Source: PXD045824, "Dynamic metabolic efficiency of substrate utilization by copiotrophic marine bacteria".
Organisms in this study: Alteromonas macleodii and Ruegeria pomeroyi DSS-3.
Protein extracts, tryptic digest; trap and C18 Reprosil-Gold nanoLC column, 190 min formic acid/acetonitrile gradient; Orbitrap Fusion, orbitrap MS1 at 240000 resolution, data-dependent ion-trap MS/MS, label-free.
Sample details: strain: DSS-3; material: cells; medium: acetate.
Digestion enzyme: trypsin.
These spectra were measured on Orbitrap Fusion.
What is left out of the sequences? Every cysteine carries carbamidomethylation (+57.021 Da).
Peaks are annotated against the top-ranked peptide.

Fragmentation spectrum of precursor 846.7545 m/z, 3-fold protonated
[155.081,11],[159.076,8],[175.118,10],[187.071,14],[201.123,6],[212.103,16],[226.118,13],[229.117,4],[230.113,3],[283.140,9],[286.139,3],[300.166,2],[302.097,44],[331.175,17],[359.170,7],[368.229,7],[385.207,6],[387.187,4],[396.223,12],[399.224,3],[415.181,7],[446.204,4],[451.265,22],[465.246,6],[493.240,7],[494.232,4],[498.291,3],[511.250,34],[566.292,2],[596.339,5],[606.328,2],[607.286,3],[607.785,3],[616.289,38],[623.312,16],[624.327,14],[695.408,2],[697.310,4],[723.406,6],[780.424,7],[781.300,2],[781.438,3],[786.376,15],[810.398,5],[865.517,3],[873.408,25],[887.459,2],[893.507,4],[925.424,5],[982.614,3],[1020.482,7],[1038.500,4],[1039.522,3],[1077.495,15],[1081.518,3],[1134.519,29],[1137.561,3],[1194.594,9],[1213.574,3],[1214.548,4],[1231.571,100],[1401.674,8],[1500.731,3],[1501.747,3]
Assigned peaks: y1 +R at 175.118 | y3 +YL at 451.265 | y4 +D at 566.292 | y5 +G at 623.312 | y6 +Y at 786.376 | y7 +S at 873.408 | y8 +F at 1020.482 | y9 +G at 1077.495 | y10 +G at 1134.519 | y11 +P at 1231.571 | y11++ at 616.289 | y13 +GI at 1401.674 | y14 +V at 1500.731 | b2 +DA at 187.071 | b3 +D at 302.097 | b4 +L at 415.181 | b7 +PQG at 697.310 | b8 +I at 810.398 | b9 +D at 925.424 | b10 +I at 1038.500 | b12 +VG at 1194.594 | y11-NH3 at 1214.548 | y11-H2O++ at 607.286 | b16-NH3 at 1501.747 | a2 at 159.076 | a4 at 387.187 | PG internal at 155.081 | DL-CO internal at 201.123 | PGG internal at 212.103 | PQ internal at 226.118 | DL internal at 229.117 | PQG internal at 283.140 | GID internal at 286.139 | PGGF internal at 359.170 | DIVG internal at 385.207 | LPQG internal at 396.223 | GIDI internal at 399.224 | PGGFS internal at 446.204 | PQGID internal at 511.250 | y11-H2O++ isotope at 607.785
Peptide call: DADLPQGIDIVGIPGGFSYGDYLR - 99%
Modified residues: none; Elemental formula: C115H172N28O37; Mass error: -0.8 ppm; Intensity explained: 82%; Backbone bonds with an ion: 19 of 23; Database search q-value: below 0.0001; Protein: Phosphoribosylformylglycinamidine synthase subunit PurQ (purQ, Q5LS78); Position in protein: 35-58; Organism: Ruegeria pomeroyi